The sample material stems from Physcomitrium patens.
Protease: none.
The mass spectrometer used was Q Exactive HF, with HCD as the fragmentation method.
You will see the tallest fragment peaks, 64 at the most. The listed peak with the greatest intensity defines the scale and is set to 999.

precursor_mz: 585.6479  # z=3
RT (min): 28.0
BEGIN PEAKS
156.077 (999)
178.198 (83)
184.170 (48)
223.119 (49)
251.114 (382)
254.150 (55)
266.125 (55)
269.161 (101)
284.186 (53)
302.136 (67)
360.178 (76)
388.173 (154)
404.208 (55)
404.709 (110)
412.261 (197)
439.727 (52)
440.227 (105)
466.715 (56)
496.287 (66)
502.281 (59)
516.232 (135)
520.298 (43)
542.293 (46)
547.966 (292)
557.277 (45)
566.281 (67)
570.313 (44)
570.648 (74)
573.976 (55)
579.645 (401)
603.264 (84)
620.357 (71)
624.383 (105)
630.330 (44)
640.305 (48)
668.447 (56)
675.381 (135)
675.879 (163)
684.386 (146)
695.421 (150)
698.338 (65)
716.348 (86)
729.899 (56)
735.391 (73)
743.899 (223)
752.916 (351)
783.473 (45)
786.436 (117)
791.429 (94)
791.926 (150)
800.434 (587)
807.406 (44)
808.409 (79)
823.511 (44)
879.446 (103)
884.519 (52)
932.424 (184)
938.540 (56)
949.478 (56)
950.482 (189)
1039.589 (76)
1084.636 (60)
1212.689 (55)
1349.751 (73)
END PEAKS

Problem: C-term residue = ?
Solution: Histidine, written H.

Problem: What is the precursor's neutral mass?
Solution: Evaluating 3 × (m/z − 1.00728) gives 1753.922 Da.

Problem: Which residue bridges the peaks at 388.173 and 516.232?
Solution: The residue mass of glutamine (Q) is 128.059, which matches the gap of 128.059.

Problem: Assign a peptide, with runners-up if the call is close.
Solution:
1) [Acetyl]-AHHQSLTDKAKNLLH (almost certain)

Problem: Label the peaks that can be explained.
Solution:
y1	156.08
a2	223.12
b2	251.11
int HQ	266.13
y2	269.16
b5^2	302.14
a3	360.18
b3	388.17
y7^2	412.26
b8^2	466.72
y4	496.29
y13^3	502.28
b4	516.23
y9^2	520.30
y14^3	547.97
b10-H2O^2	557.28
b10^2	566.28
precursor-H2O^3	579.65
b5	603.26
y11^2	620.36
y5	624.38
b11^2	630.33
y12-H2O^2	675.38
y12-NH3^2	675.88
y12^2	684.39
y6	695.42
b6-H2O	698.34
b6	716.35
b13^2	743.90
y13^2	752.92
b14-H2O^2	791.43
b14-NH3^2	791.93
b14^2	800.43
y7	823.51
b8	932.42
y8	938.54
y9	1039.59
y12-H2O	1349.75